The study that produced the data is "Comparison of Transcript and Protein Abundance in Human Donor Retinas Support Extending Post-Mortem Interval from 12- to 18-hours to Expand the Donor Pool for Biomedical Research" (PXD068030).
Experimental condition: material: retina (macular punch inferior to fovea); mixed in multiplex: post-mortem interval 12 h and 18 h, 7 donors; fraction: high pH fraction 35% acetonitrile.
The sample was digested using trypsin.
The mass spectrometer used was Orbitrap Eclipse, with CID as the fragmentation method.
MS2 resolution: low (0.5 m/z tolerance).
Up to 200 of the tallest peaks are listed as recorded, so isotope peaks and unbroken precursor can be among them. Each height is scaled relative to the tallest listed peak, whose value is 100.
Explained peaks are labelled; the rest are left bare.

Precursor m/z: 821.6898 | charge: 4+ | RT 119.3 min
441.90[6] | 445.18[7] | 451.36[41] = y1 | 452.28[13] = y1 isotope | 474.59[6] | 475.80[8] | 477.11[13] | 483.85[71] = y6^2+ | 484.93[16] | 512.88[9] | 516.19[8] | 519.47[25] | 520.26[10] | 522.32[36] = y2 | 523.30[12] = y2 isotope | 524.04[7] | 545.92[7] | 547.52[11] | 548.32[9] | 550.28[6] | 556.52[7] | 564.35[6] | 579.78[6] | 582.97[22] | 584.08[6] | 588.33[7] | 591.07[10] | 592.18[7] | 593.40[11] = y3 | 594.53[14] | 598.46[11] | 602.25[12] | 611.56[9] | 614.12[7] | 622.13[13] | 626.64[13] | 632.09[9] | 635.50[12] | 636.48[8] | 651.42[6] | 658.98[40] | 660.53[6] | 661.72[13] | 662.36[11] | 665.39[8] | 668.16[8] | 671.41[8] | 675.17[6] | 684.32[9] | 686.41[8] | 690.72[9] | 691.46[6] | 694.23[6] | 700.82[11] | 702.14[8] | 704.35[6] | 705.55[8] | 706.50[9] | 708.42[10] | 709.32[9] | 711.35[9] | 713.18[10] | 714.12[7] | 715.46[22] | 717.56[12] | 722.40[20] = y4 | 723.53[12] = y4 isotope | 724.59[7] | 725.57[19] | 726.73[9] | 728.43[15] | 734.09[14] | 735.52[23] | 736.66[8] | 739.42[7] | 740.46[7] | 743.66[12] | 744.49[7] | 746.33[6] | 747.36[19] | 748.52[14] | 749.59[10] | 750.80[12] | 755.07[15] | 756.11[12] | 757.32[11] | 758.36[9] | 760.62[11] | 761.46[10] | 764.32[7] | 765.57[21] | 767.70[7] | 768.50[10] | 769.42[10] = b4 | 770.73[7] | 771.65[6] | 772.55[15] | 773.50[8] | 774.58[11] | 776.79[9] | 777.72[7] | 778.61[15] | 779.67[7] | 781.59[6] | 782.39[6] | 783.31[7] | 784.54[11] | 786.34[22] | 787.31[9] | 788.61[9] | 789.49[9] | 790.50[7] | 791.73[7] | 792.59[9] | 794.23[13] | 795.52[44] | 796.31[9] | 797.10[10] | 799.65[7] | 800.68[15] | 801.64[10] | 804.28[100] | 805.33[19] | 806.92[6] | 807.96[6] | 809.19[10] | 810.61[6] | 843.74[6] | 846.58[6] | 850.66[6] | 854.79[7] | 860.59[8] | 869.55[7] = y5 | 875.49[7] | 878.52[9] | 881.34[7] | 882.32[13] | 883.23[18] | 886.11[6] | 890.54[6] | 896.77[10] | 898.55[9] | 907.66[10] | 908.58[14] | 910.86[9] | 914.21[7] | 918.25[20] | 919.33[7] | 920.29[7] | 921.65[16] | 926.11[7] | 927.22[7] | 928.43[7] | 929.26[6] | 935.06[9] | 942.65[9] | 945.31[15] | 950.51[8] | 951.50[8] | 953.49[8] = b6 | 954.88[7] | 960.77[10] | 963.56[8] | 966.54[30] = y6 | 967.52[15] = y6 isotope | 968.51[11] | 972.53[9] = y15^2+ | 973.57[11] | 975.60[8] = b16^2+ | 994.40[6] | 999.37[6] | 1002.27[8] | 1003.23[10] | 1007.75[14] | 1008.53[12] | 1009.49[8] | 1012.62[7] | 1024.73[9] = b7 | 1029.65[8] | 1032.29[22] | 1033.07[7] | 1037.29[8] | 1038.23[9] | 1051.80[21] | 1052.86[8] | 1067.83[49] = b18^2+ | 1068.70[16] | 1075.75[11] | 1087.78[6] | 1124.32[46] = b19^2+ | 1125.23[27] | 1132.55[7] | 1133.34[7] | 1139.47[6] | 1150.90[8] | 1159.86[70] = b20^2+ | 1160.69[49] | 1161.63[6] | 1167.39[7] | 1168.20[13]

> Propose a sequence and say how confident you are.
- (+304.21)-TSLYLAASASAEFFADIALAPM(+15.99)EAAK(+304.21) - very high